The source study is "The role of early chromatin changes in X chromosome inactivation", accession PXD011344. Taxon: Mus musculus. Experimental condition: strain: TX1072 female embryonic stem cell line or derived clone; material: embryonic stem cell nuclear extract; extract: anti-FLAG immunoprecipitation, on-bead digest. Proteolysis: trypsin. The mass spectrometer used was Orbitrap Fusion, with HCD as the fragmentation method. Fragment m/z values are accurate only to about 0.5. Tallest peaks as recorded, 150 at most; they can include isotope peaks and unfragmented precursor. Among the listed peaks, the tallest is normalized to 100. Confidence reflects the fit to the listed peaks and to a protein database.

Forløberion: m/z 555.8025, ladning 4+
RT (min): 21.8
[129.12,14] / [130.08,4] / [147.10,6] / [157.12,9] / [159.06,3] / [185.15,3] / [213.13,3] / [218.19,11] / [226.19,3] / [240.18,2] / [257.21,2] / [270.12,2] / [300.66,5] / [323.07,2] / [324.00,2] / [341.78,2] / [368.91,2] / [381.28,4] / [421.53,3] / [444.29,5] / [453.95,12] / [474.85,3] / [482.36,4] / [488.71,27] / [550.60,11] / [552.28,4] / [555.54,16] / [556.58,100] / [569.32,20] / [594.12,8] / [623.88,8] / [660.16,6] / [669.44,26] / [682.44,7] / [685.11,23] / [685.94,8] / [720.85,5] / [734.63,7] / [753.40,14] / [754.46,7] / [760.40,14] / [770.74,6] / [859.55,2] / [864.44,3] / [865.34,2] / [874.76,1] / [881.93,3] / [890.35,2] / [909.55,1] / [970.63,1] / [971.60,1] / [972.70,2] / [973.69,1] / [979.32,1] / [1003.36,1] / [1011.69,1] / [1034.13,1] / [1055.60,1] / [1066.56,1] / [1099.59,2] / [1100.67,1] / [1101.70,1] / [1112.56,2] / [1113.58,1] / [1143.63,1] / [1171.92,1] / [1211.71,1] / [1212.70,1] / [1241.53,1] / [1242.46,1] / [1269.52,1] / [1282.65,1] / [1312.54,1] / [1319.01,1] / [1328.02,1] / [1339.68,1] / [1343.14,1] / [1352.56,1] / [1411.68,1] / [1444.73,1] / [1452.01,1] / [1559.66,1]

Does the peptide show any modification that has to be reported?
No.

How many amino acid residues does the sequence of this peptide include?
Length: 20 residues.

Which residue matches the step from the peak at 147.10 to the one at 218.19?
Gap: 71.09 | Match: alanine (A) | Residue mass: 71.04

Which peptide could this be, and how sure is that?
KKPKPYVEEPDGVAISTYAK [99%]

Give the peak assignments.
y1 at 147.10, y2 at 218.19, y3 at 381.28, y5 at 569.32, y6 at 682.44, y6++ at 341.78, y7 at 753.40, y9 at 909.55, b2 at 257.21, b7++ at 421.53, b8 at 970.63, b9 at 1099.59, b9++ at 550.60, b12++ at 685.11, b13++ at 734.63, b2-NH3 at 240.18, y1-H2O or b2++ at 129.12, y7 13C at 754.46, b8 13C at 971.60, b9 13C at 1100.67

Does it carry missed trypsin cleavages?
1 missed, following K1.

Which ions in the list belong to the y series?
y1, y2, y3, y5, y6, y7 and y9.

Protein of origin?
Rho GTPase-activating protein 39 (Arhgap39, P59281), residues 854 to 873.